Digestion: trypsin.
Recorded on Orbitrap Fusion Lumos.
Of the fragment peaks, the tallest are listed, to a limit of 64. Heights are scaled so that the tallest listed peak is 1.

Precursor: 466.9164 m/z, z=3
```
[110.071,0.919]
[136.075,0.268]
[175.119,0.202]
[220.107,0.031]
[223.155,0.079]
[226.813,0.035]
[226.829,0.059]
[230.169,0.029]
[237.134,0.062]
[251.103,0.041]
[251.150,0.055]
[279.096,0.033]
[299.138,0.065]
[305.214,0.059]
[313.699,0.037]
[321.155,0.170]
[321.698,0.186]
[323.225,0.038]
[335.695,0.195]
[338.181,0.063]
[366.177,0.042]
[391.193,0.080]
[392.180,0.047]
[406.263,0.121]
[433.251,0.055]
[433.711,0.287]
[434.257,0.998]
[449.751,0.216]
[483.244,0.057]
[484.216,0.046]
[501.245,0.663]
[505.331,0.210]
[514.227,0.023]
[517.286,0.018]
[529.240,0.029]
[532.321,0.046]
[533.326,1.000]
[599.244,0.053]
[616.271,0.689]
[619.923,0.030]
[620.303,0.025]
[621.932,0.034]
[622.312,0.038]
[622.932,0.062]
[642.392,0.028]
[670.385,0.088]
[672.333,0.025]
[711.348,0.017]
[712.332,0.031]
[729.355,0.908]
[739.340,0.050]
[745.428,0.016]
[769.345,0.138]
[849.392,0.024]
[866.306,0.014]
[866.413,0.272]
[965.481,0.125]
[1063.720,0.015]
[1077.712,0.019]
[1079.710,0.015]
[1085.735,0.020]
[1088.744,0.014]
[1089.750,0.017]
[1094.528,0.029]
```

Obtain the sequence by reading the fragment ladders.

The neutral mass calculated from the precursor m/z 466.9164 and charge 3+ is 1397.727 Da.

y series, read from the C-terminus, beginning at water plus a proton (19.018):
y1 175.119: +156.101 = R
y2 338.181: +163.062 = Y
y3 501.245: +163.064 = Y
y4 616.271: +115.026 = D
y5 729.355: +113.084 = L/I
y6 866.413: +137.058 = H
y7 965.481: +99.068 = V
How far from the last y ion to MH+? 433.25 = E with the terminal +304.21

b ions in order from the N-terminus, measured from a proton (1.007):
b1 434.257: +433.250 = E with the terminal +304.21
b2 533.326: +99.069 = V
b3 670.385: +137.059 = H

So the match is (tmtpro)-EVHLDYYR, and its mass works out to 1397.726 Da. The masses do not tell L from I, so that choice is not read from the ladders.

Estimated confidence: high, 99%
Fragment ions:
mz,ion
175.119,y1
338.181,y2
501.245,y3
616.271,y4
729.355,y5
866.413,y6
433.711,y6(2+)
965.481,y7
483.244,y7(2+)
434.257,b1
533.326,b2
670.385,b3
335.695,b3(2+)
449.751,b5(2+)
321.155,y2-NH3
484.216,y3-NH3
599.244,y4-NH3
711.348,y5-H2O
712.332,y5-NH3
849.392,y6-NH3
406.263,a1
505.331,a2
642.392,a3
223.155,internal HL-CO
237.134,internal VH
251.103,internal DY-CO
251.150,internal HL
279.096,internal DY
366.177,internal HLD
392.180,internal LDY
529.240,internal HLDY
110.071,Imm-H
136.075,Imm-Y
305.214,intact tag